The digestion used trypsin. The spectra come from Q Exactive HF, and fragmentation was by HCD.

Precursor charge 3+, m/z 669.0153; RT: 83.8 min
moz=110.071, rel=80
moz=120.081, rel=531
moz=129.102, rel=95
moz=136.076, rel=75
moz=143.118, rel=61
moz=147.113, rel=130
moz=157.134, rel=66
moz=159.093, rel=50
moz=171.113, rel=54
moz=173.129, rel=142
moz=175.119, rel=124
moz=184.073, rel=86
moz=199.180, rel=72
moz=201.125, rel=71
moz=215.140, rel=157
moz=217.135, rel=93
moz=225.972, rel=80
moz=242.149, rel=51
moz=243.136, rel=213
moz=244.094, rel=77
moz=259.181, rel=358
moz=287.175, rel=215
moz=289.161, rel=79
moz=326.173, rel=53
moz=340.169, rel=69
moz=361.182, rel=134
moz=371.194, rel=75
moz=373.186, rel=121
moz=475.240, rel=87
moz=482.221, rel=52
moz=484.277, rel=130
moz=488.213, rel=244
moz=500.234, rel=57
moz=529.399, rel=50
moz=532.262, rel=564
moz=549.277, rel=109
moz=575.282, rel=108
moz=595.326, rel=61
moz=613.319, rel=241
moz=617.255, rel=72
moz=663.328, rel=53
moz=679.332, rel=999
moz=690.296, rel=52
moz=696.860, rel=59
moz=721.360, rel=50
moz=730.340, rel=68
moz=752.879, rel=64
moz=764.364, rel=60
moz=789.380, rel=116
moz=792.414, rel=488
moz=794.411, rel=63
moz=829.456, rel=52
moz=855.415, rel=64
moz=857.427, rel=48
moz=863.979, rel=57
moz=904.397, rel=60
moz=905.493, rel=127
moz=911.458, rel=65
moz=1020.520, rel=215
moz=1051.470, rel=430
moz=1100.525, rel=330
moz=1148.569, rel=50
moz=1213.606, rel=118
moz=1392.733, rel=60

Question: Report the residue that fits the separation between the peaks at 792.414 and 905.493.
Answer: The residue matching the gap of 113.079 is leucine or isoleucine (L/I), residue mass 113.084.

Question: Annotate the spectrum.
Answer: 679.332 -> y5, 532.262 -> y4, 120.081 -> imm(F), 792.414 -> y6, 1100.525 -> b10, 488.213 -> int. PFQD, 613.319 -> b6, 1020.520 -> y8, 243.136 -> b2, 215.140 -> a2, 484.277 -> b5, 905.493 -> y7, 175.119 -> y1, 373.186 -> int. PFQ, 1213.606 -> b11, 475.240 -> y3, 289.161 -> y2, 244.094 -> int. QD, 371.194 -> b4, 340.169 -> y5++, 143.118 -> int. GI-CO, 696.860 -> y11++, 171.113 -> int. GI, 663.328 -> prec-NH3+++, 242.149 -> int. AGI, 1148.569 -> y9, 159.093 -> imm(W)

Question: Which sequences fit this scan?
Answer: LEAGIEPFQDLIFGWNR
Confidence in the match: 0.90

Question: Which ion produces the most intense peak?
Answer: m/z 679.332 is due to y5, that is, the last 5 residues (FGWNR), charge 1+.

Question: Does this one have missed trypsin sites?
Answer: No missed sites.

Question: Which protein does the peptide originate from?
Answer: Nondiscriminating glutamyl-tRNA synthetase EARS2, mitochondrial (F2P81_009974, A0A6A4SZ52), residues 203 to 219; it is shared, with other genes numbering 1.